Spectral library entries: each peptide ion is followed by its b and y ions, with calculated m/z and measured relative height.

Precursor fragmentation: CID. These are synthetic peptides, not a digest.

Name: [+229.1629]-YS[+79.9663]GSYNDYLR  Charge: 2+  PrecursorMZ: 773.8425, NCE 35
288.203	3 "y2",
393.234	16 "b1",
451.266	76 "y3",
560.232	13 "b2",
566.293	4 "y4",
577.729	1 "y9^2",
617.253	4 "b3",
680.336	53 "y5",
704.285	10 "b4",
843.400	11 "y6",
867.349	2 "b5",
930.432	9 "y7",
981.392	5 "b6",
987.453	100 "y8",
1096.419	46 "b7",
1154.451	5 "y9",
1259.482	6 "b8",
1372.566	10 "b9"

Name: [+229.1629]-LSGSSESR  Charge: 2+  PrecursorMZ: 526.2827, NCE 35
175.119	9 "y1",
262.151	74 "y2",
343.254	13 "b1",
391.194	1 "y3",
430.286	7 "b2",
478.226	6 "y4",
487.308	9 "b3",
574.340	7 "b4",
622.279	6 "y6",
661.372	12 "b5",
709.311	25 "y7",
790.414	100 "b6",
877.446	14 "b7"

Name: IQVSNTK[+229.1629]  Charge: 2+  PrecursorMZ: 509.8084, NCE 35
242.150	54 "b2",
341.218	35 "b3",
376.276	42 "y1",
389.237	8 "y5^2",
428.250	14 "b4",
453.266	15 "y6^2",
477.323	44 "y2",
542.293	7 "b5",
591.366	20 "y3",
643.341	15 "b6",
678.398	76 "y4",
777.467	100 "y5"

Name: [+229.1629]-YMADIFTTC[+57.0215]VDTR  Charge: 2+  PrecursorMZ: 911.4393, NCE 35
276.167	23 "y2",
376.174	24 "y6^2",
391.194	2 "y3",
393.234	16 "b1",
490.262	5 "y4",
500.232	1 "y8^2",
524.274	17 "b2",
556.774	2 "y9^2",
595.311	11 "b3",
614.287	6 "y10^2",
649.806	1 "y11^2",
650.293	7 "y5",
710.338	100 "b4",
715.326	2 "y12^2",
751.340	7 "y6",
823.422	36 "b5",
852.388	15 "y7",
970.491	20 "b6",
999.456	22 "y8",
1071.538	10 "b7",
1112.541	68 "y9",
1172.586	4 "b8",
1227.567	18 "y10",
1298.604	16 "y11",
1332.617	6 "b9",
1429.645	19 "y12",
1431.685	6 "b10",
1546.712	58 "b11",
1647.760	9 "b12"

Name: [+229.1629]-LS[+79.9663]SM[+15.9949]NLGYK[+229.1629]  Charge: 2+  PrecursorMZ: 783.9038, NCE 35
343.254	10 "b1",
376.276	20 "y1",
412.247	44 "y5^2",
510.253	9 "b2",
539.339	10 "y2",
596.361	33 "y3",
597.285	12 "b3",
612.780	3 "y8^2",
709.445	14 "y4",
744.320	100 "b4",
823.488	13 "y5",
858.363	7 "b5",
970.523	6 "y6",
971.447	16 "b6",
1028.469	6 "b7",
1057.555	38 "y7",
1191.532	10 "b8",
1224.553	4 "y8"

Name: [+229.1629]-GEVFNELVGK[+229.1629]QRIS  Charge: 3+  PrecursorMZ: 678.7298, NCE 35
287.192	5 "b1",
375.235	5 "y3",
416.234	30 "b2",
459.290	14 "y6^2",
503.294	11 "y4",
508.824	19 "y7^2",
515.303	43 "b3",
565.366	81 "y8^2",
629.888	14 "y9^2",
662.371	27 "b4",
686.909	8 "y10^2",
760.443	27 "y11^2",
766.448	41 "b10^2",
776.414	41 "b5",
809.978	51 "y12^2",
830.477	35 "b11^2",
860.552	16 "y5",
874.499	11 "y13^2",
905.457	100 "b6",
908.528	11 "b12^2",
917.573	59 "y6",
1016.641	24 "y7",
1018.541	32 "b7",
1117.609	11 "b8",
1129.725	8 "y8"

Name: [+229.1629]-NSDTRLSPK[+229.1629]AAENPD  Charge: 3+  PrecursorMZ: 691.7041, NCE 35
231.098	2 "y2",
402.214	1 "b5^2",
474.183	1 "y4",
487.261	1 "y7^2",
502.272	1 "b7^2",
545.220	2 "y5",
546.272	52 "b3",
635.846	1 "y10^2",
647.320	13 "b4",
729.427	1 "b9^2",
764.946	100 "b10^2",
800.465	2 "b11^2",
865.450	7 "y14^2",
922.007	10 "b13^2",
1070.568	1 "y8"

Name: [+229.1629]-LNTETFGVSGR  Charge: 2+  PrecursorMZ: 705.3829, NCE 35
232.140	2 "y2",
319.172	8 "y3",
343.254	35 "b1",
418.241	3 "y4",
457.297	22 "b2",
475.262	19 "y5",
477.238	1 "y9^2",
534.259	2 "y10^2",
558.345	15 "b3",
622.331	22 "y6",
687.387	100 "b4",
723.378	62 "y7",
788.435	27 "b5",
852.421	22 "y8",
935.504	26 "b6",
953.469	30 "y9",
992.525	46 "b7",
1067.512	85 "y10",
1091.593	46 "b8",
1178.625	9 "b9",
1235.647	14 "b10"